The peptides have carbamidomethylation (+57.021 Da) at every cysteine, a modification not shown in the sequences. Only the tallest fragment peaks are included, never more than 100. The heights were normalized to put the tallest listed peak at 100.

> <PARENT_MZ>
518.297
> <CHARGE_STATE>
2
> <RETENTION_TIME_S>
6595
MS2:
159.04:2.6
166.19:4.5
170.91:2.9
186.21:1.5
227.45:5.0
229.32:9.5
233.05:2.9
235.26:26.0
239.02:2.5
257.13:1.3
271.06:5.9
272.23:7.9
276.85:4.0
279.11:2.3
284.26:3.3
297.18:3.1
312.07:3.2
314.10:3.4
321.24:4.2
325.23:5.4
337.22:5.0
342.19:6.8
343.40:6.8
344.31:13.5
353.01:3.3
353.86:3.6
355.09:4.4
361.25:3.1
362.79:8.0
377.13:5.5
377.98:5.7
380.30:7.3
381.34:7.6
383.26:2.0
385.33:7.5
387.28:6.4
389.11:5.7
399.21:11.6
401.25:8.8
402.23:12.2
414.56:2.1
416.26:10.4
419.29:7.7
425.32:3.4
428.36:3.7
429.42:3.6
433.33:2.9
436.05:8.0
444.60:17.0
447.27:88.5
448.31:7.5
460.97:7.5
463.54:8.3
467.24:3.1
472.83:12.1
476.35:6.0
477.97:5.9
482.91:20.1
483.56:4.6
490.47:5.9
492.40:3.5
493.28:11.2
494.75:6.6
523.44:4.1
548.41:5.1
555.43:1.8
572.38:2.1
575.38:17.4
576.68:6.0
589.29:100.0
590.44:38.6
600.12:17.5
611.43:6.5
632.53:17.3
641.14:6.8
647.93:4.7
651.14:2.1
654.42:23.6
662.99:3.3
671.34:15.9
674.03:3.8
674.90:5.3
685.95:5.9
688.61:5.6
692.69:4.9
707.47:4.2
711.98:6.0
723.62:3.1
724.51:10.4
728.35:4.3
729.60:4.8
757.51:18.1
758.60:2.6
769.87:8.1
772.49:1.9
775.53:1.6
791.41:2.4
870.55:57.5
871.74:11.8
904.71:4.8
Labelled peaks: y1 166.19, y2 279.11, y4 447.27, y4 M+1 448.31, b5-NH3 572.38, y5 575.38, b5 589.29, b5 M+1 590.44, y6-NH3 671.34, b7 757.51, b7 M+1 758.60, b8 870.55, b8 M+1 871.74
Likeliest peptide: LAYLQPALF (very high)
Modified residues: none | Formula: C52H78N10O12 | Calculated mass: 1034.5801 Da | Backbone bonds with an ion: 4 of 8 | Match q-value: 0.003 | From protein: Insulin-like growth factor-binding protein complex acid labile subunit (IGFALS, P35858) | Neutral mass: 1034.579 Da | Order taken from the database: L1-L4, P6-A7

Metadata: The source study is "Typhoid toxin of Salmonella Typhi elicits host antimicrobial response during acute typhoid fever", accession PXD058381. Sample origin: Homo sapiens. Plasma immunodepleted of 14 abundant proteins (MARS-14), acetone precipitated, S-Trap trypsin digestion; nanoLC (125 min gradient, C18) on Orbitrap Elite, label-free quantification with MaxQuant. Recorded for this sample: material: blood plasma, immunodepleted of 14 abundant proteins. Cleavage enzyme: trypsin. Fragmentation was carried out by CID, with LTQ Orbitrap Elite as the instrument. The fragment scans are low resolution (about ±0.5 m/z).